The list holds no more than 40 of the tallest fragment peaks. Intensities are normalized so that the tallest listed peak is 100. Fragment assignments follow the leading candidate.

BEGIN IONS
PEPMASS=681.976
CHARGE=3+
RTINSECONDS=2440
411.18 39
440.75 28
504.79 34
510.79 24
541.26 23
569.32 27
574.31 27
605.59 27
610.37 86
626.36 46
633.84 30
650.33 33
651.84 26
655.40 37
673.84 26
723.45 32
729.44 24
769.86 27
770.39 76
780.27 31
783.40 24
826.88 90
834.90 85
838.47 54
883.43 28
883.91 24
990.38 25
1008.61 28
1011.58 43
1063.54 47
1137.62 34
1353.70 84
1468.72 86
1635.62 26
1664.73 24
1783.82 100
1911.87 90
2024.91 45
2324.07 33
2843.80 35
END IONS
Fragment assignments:
610.37: y6
723.45: y7
838.47: y8
504.79: y10++
1137.62: y11
569.32: y11++
633.84: y12++
1353.70: y13
1468.72: y14
770.39: y15++
834.90: y16++
1783.82: y17
883.43: y17-H2O++
883.91: y17-NH3++
Hits:
1. MEDEADSEEGLDLKGGHVI (confidence 99%)
Matched intensity: 46%
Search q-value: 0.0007
Neutral mass: 2042.906 Da

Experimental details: The sample was prepared from Sus scrofa domesticus. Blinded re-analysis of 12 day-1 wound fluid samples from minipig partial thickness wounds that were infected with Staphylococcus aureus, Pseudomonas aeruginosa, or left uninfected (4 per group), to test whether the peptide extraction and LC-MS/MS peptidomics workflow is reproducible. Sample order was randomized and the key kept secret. Sample details: material: wound fluid from dressing; time: 24 hours post infection (day 1); extract: endogenous peptides (30 kDa filtrate). Peptides were generated by digestion with trypsin. Data acquired on timsTOF HT.